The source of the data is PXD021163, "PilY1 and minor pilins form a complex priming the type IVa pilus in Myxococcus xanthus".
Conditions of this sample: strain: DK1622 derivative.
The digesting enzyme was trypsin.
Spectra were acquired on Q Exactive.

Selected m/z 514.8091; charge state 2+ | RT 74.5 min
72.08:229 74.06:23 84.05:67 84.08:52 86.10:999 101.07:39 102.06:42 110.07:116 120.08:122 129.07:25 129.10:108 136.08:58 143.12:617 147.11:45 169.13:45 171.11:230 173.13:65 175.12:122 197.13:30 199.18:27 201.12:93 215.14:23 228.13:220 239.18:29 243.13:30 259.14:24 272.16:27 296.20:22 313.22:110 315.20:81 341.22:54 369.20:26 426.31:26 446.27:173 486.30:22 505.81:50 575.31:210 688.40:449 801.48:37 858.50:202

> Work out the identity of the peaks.
y1 = 175.12 | y4 = 446.27 | y5 = 575.31 | y6 = 688.40 | y7 = 801.48 | y8 = 858.50 | y9++ = 486.30 | b2 = 171.11 | b3 = 228.13 | b4 = 341.22 | y2-NH3 = 259.14 | a2 = 143.12 | a4 = 313.22 | precursor-H2O++ = 505.81 | internal-LT-H2O = 197.13 | internal-LT = 215.14 | internal-LE = 243.13 | internal-GLT = 272.16 | imm. T = 74.06 | imm. E-H2O = 84.05 | imm. L/I = 86.10 | imm. E = 102.06

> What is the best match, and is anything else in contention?
1) GLGILEGLTR | high